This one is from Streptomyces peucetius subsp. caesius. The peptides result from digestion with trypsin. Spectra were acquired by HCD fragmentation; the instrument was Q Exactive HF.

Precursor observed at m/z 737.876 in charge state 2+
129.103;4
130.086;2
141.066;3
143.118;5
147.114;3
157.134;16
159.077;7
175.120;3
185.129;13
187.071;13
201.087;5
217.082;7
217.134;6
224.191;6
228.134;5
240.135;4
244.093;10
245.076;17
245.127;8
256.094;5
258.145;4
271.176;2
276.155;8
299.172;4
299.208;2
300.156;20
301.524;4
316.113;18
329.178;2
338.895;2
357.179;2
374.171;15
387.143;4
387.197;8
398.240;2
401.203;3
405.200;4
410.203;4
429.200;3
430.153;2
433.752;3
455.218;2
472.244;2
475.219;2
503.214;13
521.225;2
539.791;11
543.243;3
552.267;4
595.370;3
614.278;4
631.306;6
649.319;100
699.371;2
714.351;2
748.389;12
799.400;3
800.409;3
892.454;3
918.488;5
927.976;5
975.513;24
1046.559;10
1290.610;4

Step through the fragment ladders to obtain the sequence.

The precursor is at m/z 737.876, its charge is 2+, and its neutral mass is 1473.737 Da.

y ions read from the C-terminal end; the starting point is water plus a proton (19.018):
y1 147.114: +128.096 = K
y2 276.155: +129.041 = E
y3 405.200: +129.045 = E
y4 552.267: +147.067 = F
y5 649.319: +97.052 = P
y6 748.389: +99.070 = V
y8 918.488: +170.099 = maybe A + V, or G + L/I; order not shown
y9 975.513: +57.025 = G
y10 1046.559: +71.046 = A
y12 1290.610: +244.051 = maybe D + E; order not shown
The last y ion falls 184.13 short of MH+, which corresponds to maybe A + L/I; order not shown

b series (read from the N-terminus; start 1.007, a proton):
b2 185.129: +184.122 = maybe A + L/I; order not shown
b3 300.156: +115.027 = D
b4 429.200: +129.044 = E
b ion 614.278: +185.078 = maybe A + N, or G + Q; order not shown

Across the two ladders, b 614.278 to the complement of y 918.488: 57.01 = G
Across the two ladders, b 614.278 to the complement of y 748.389: 113.08 = L/I

Together the steps give (184.122 Da)DEAGGLVPFEEK, with each open stretch written as its mass. L is written for L/I.

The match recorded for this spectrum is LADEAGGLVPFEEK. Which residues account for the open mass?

LA accounts for the 184.122 gap (calc. 184.121).
The peptide's calculated mass is 1473.735 Da.

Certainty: 99%
Fragment ions: 129.103 is y1-H2O, 130.086 is y1-NH3, 147.114 is y1, 157.134 is a2, 159.077 is internal-AD-CO, 185.129 is b2, 187.071 is internal-AD, 201.087 is internal-EA, 217.082 is internal-DE-CO, 217.134 is internal-PF-CO, 228.134 is internal-GGL, 245.076 is internal-DE, 245.127 is internal-PF, 258.145 is y2-H2O, 276.155 is y2, 299.172 is internal-AGGL, 300.156 is b3, 316.113 is internal-ADE, 374.171 is internal-PFE, 401.203 is a4, 405.200 is y3, 429.200 is b4, 503.214 is internal-PFEE, 552.267 is y4, 614.278 is b7, 631.306 is y5-H2O, 649.319 is y5, 748.389 is y6, 918.488 is y8, 975.513 is y9, 1046.559 is y10, 1290.610 is y12